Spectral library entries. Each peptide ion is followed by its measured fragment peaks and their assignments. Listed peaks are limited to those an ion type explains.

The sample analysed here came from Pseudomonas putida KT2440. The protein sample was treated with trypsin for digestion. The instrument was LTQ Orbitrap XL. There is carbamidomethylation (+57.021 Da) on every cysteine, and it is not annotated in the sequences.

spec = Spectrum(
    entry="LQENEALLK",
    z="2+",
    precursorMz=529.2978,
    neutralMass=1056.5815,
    masses=[86.097, 87.056, 129.102, 130.086, 147.112, 225.123, 242.149, 260.197, 373.281, 444.315, 463.749, 687.404, 816.445, 927.473, 944.509],
    heights=[1000, 13, 56, 14, 126, 107, 176, 74, 12, 26, 142, 45, 327, 98, 25],
    label=["imm L/I", "imm N", "y1-H2O", "y1-NH3", "y1", "b2-NH3", "b2", "y2", "y3", "y4", "y8-H2O^2", "y6", "y7", "y8-NH3", "y8"]
)
Est. probability: 99%

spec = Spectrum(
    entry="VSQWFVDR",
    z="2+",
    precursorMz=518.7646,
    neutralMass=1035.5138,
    masses=[72.081, 84.045, 101.071, 120.081, 159.091, 159.112, 175.119, 187.107, 216.098, 389.216, 416.708, 536.281, 722.360, 850.428, 937.451],
    heights=[1000, 237, 556, 350, 36, 133, 407, 75, 74, 120, 268, 433, 519, 82, 152],
    label=["imm V", "imm Q-NH3", "imm Q", "imm F", "imm W", "a2", "y1", "b2", "int SQ", "y3", "y6-H2O^2", "y4", "y5", "y6", "y7"]
)
Est. probability: 99%

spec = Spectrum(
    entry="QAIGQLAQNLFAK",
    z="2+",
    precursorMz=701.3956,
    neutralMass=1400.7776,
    masses=[120.081, 129.102, 147.113, 172.108, 182.092, 186.087, 200.103, 218.149, 296.159, 299.171, 313.186, 353.182, 365.219, 370.208, 481.238, 592.342, 692.388, 720.403, 791.438, 904.526, 1089.599, 1202.694],
    heights=[243, 139, 209, 484, 259, 152, 1000, 372, 381, 304, 477, 65, 266, 244, 123, 151, 767, 170, 883, 616, 841, 336],
    label=["imm F", "y1-H2O", "y1", "a2", "b2-H2O", "int GQ", "b2", "y2", "b3-NH3", "int IGQ", "b3", "b4-NH3", "y3", "b4", "b5-NH3", "y5", "precursor-H2O^2", "y6", "y7", "y8", "y10", "y11"]
)
Est. probability: 99%